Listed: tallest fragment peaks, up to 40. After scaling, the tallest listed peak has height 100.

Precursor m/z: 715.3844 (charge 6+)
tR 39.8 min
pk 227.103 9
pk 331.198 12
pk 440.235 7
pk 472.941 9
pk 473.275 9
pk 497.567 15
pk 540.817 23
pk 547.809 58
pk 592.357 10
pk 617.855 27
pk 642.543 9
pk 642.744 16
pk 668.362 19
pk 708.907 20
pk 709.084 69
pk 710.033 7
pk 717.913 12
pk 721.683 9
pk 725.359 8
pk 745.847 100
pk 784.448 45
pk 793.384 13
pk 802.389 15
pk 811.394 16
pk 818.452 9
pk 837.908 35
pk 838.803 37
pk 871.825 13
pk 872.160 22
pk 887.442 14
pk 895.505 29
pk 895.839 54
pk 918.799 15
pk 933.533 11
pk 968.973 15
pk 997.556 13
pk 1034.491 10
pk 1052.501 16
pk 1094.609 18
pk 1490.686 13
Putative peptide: RRLSNVSLPGPGLSVPRPLQPEYVALPSEESHVHQEPSK
Estimated confidence: 0.90
Theoretical neutral mass: 4286.2560 Da | Intensity explained: 74% | Bonds covered: 12 of 38 | Protein: Serine/threonine-protein kinase D3 (PRKD3, O94806) | Position in protein: 210-248 | Measured neutral mass: 4286.263 Da | Residues whose order the peaks leave open: R1-G10, P11-G12, L13-S14, P16-Q20, P21-E22, P27-V33, H34-E36, P37-K39
Interpreted peaks:
y(3): 331.198
y(6): 725.359
y(13): 1490.686
y(13)(2+): 745.847
y(13)(3+): 497.567
y(14)(2+): 802.389
y(15)(2+): 837.908
y(16)(2+): 887.442
y(17)(2+): 968.973
y(19)(3+): 721.683
y(24)(3+): 918.799
b(10)(2+): 540.817
b(12)(2+): 617.855
b(14)(2+): 717.913
b(20)(3+): 709.084
b(22)(3+): 784.448
b(23)(3+): 838.803
b(24)(3+): 871.825
b(25)(3+): 895.505
y(14)-H2O(2+): 793.384
b(14)-H2O(2+): 708.907
PE internal: 227.103
PRPLQ internal: 592.357
b(24)(3+)+i: 872.160
b(25)(3+)+i: 895.839

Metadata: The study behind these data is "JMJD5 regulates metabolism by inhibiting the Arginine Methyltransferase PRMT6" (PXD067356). Organisms in this study: Homo sapiens and Mus musculus. Recorded for this sample: genotype: JMJD5 wild type. The proteins underwent trypsin digestion. The instrument was Orbitrap Fusion Lumos, and the fragmentation method was HCD.